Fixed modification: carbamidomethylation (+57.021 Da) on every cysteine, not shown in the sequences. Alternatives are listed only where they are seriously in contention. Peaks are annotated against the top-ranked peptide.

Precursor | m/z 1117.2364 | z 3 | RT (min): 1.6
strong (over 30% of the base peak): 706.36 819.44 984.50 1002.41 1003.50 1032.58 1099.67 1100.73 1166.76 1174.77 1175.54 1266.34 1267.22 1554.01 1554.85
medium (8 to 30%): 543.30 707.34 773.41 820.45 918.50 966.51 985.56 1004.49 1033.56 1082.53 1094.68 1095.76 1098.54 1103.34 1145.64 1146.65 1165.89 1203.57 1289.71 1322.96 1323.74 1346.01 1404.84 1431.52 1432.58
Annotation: y6 (543.30) | y7 (706.36) | y8 (819.44) | y9 (918.50) | y10 (1032.58) | y11 (1145.64) | y23²⁺ (1174.77) | y26²⁺ (1346.01) | b7 (773.41) | b9 (1002.41) | b10 (1099.67) | b21²⁺ (1103.34) | b24²⁺ (1266.34) | b25²⁺ (1322.96) | b30²⁺ (1554.01) | b9-H2O (984.50) | b10-NH3 (1082.53) | y7 iso1 (707.34) | y8 iso1 (820.45) | b9 iso1 (1003.50) | y10 iso1 (1033.56) | b10 iso1 (1100.73) | y11 iso1 (1146.65)
Best hit: WTSTAIITQPDAAQVATYTNALNVLYGGNAPK (confidence 0.90)
Intensity explained: 68%
Cleavages seen: 11 of 31
Measured neutral mass: 3348.687 Da

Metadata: Cells pelleted and boiled in SDS buffer; SDS-PAGE with six gel slices per lane; TCEP reduction, iodoacetamide alkylation, trypsin digestion; label-free HPLC-ESI-MS/MS on an LTQ Orbitrap Velos Pro. Protease used: trypsin. The mass spectrometer used for acquisition was LTQ Orbitrap Velos. Fragment masses are of low resolution, good to about 0.5 m/z.